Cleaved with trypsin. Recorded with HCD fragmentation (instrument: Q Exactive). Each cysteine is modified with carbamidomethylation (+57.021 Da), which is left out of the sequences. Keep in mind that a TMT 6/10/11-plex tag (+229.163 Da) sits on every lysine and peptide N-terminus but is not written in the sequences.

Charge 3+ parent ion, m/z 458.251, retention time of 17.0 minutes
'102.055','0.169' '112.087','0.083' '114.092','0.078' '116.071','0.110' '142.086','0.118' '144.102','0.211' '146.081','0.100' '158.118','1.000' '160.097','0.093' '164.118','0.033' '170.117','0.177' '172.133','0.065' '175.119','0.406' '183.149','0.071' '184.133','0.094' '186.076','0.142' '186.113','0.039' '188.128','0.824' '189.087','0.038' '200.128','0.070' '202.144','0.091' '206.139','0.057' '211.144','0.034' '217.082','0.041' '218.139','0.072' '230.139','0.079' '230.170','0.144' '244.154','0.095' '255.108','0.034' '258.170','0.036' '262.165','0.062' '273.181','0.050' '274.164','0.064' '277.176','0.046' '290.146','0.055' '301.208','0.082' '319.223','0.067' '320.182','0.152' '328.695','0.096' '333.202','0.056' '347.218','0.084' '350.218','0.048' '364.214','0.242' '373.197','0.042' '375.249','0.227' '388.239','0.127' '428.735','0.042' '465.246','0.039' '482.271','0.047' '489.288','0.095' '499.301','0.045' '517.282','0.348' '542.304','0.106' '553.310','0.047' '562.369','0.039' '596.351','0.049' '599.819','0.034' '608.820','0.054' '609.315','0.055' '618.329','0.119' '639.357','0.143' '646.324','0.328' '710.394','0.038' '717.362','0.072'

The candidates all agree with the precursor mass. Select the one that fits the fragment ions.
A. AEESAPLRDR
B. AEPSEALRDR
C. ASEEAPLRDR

Final answer: C, ASEEAPLRDR.

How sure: 99%
Identified fragments:
175.119: y1 +R
290.146: y2 +D
328.695: y5²⁺ +PLR
364.214: y6²⁺ +A
428.735: y7²⁺ +E
301.208: b1 +A
388.239: b2 +S
517.282: b3 +E
646.324: b4 +E
717.362: b5 +A
542.304: b8²⁺ +PLR
599.819: b9²⁺ +D
639.357: y5-NH3
320.182: y5-NH3²⁺
710.394: y6-NH3
489.288: a3
618.329: a4
482.271: internal-PLRD
102.055: imm. E
112.087: imm. R-NH3
230.170: whole tag